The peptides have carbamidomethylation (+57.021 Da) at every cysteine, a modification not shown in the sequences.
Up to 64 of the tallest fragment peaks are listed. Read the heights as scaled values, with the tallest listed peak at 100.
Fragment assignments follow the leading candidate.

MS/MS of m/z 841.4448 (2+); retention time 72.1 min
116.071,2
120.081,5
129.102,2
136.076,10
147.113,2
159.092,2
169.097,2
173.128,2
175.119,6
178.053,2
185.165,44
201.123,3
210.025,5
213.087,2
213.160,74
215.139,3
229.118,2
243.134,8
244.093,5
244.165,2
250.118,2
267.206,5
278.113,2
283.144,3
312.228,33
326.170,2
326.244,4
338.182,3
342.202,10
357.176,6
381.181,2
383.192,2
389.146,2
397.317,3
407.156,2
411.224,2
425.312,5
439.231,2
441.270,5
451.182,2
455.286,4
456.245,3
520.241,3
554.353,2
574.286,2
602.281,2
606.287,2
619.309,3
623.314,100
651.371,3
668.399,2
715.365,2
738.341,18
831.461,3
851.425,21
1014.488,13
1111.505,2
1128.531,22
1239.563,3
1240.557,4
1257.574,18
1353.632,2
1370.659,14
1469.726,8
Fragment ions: imm Y 136.076, y1 175.119, a2 185.165, int(ID-CO) 201.123, int(DP) 213.087, b2 213.160, int(LE-CO) 215.139, int(ID) 229.118, int(LE) 243.134, int(EN) 244.093, int(NY-CO) 250.118, int(NY) 278.113, b3 312.228, int(IDP) 326.170, int(IVL) 326.244, y2 338.182, int(VLE) 342.202, int(LEN) 357.176, int(ENY-H2O) 389.146, a4 397.317, int(ENY) 407.156, b4 425.312, y3 439.231, int(IVLE) 455.286, int(VLEN) 456.245, int(LENY) 520.241, b5 554.353, y5-NH3 606.287, y5 623.314, b6-NH3 651.371, b6 668.399, y6 738.341, b7 831.461, y7 851.425, y8 1014.488, y9-NH3 1111.505, y9 1128.531, y10-H2O 1239.563, y10-NH3 1240.557, y10 1257.574, y11-NH3 1353.632, y11 1370.659, y12 1469.726
Call: VIVLENYIDPSTYR
Certainty: near certain, 99%
Other possibilities: none close
PTMs: none
Elemental formula: C77H120N18O24
Theoretical neutral mass: 1680.8723 Da
Error: +1.6 ppm
Share of listed intensity explained: 90%
Cleavages seen: 11 of 13
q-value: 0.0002

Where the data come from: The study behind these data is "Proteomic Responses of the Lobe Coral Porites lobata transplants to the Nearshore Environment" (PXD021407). The sample comes from Porites lobata. Recorded for this sample: material: coral fragment; extract: host S9 post-mitochondrial protein fraction, tryptic digest. The protein sample was treated with trypsin for digestion. The measurements used Q Exactive as the mass spectrometer and HCD for fragmentation.